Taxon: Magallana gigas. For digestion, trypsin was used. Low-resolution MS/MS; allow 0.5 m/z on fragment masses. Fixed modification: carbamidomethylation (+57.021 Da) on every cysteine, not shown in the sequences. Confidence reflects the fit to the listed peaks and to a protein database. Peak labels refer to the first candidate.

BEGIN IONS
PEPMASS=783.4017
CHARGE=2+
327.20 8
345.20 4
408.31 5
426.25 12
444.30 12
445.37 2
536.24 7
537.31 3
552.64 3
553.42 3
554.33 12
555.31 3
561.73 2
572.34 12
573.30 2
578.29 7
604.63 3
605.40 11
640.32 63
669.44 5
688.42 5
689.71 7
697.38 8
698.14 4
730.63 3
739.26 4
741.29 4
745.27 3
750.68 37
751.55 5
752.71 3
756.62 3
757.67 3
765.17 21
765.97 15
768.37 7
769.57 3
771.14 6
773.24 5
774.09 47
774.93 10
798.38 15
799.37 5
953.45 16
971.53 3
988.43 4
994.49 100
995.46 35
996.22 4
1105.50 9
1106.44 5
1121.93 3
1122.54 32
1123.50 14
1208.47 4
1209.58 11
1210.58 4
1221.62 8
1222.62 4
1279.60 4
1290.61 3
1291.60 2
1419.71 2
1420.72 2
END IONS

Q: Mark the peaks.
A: 578.29 is y5 | 741.29 is y6 | 798.38 is y7 | 994.49 is y9 | 1122.54 is y10 | 561.73 is y10++ | 1221.62 is y11 | 697.38 is y13++ | 345.20 is b4 | 444.30 is b5 | 572.34 is b6 | 669.44 is b7 | 768.37 is b8 | 988.43 is b10 | 1419.71 is b14 | 1105.50 is y10-NH3 | 327.20 is b4-H2O | 426.25 is b5-H2O | 554.33 is b6-H2O | 971.53 is b10-NH3 | 774.09 is prec-H2O++ | 445.37 is b5 isotope | 573.30 is b6 isotope | 769.57 is b8 isotope | 799.37 is y7 isotope | 995.46 is y9 isotope | 1106.44 is y10-NH3 isotope | 1123.50 is y10 isotope | 1222.62 is y11 isotope | 1420.72 is b14 isotope

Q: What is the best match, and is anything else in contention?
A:
#1 ATTAVQPVGYTCGLK, 0.99